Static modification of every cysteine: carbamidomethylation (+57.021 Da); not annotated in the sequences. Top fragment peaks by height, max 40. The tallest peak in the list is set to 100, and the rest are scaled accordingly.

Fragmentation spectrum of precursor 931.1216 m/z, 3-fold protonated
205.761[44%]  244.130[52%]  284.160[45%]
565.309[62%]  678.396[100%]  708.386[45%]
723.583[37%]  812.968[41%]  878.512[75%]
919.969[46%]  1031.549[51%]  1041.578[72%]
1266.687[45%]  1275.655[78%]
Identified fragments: 565.309: y5 | 678.396: y6 | 878.512: y8 | 1041.578: y9 | 244.130: b3
Call: SGVLLQYYGMTEMNYYTVLFGVSR (confidence 60%); or something else (confidence 40%)
Precursor neutral mass: 2790.343 Da

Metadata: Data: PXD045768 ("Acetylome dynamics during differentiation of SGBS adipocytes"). The sample was taken from Homo sapiens. Conditions of this sample: strain: SGBS; material: differentiating adipocytes (cells); treatment: adipogenic differentiation; extract: acetyl-lysine immunoaffinity enriched peptides. The proteins were cleaved with trypsin. MS/MS acquired on Q Exactive HF.